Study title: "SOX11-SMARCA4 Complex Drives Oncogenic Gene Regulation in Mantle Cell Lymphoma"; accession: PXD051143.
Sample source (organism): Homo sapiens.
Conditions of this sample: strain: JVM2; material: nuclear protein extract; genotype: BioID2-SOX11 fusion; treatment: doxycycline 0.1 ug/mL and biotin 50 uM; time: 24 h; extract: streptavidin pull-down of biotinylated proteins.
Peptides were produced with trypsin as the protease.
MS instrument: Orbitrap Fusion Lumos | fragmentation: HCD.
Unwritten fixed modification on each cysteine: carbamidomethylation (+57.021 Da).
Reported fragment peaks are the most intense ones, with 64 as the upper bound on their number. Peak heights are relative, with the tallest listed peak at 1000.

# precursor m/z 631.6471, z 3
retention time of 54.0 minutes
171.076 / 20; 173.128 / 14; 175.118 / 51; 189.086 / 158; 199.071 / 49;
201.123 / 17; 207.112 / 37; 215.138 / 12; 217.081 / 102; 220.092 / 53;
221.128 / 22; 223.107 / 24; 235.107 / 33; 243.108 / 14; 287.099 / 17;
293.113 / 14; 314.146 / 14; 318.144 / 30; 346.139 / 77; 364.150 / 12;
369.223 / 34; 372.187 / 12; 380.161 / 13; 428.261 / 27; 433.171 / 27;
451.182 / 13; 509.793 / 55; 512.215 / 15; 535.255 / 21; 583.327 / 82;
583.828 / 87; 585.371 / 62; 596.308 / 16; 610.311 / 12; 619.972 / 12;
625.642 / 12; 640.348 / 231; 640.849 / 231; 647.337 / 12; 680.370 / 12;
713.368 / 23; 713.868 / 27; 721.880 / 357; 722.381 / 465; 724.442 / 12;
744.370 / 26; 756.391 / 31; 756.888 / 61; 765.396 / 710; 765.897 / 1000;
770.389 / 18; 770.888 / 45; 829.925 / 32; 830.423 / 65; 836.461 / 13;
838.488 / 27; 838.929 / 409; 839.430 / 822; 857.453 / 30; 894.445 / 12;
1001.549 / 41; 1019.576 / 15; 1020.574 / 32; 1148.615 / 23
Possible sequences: {"DTFSYNFYNRPILSR": "confident"}
Modified residues: none
Theoretical neutral mass: 1891.9217 Da
Neutral mass: 1891.919 Da
Assignments: 173.128 [int. LS-CO] | 175.118 [y1+] | 189.086 [a2+] | 199.071 [b2-H2O+] | 201.123 [int. LS] | 207.112 [int. FS-CO] | 217.081 [b2+] | 235.107 [int. FS] | 346.139 [b3-H2O+] | 364.150 [b3+] | 428.261 [y7++] | 433.171 [b4-H2O+] | 451.182 [b4+] | 509.793 [y8++] | 512.215 [int. FSYN] | 583.327 [y9++] | 583.828 [y9++ M+1] | 585.371 [y5+] | 625.642 [parent-H2O+++] | 640.348 [y10++] | 640.849 [y10++ M+1] | 713.368 [y11-NH3++] | 713.868 [y11-NH3++ M+1] | 721.880 [y11++] | 722.381 [y11++ M+1] | 724.442 [y6-NH3+] | 756.391 [y12-H2O++] | 756.888 [y12-NH3++] | 765.396 [y12++] | 765.897 [y12++ M+1] | 829.925 [y13-H2O++] | 830.423 [y13-NH3++] | 838.488 [y7-NH3+] | 838.929 [y13++] | 839.430 [y13++ M+1] | 1001.549 [y8-NH3+] | 1148.615 [y9-NH3+]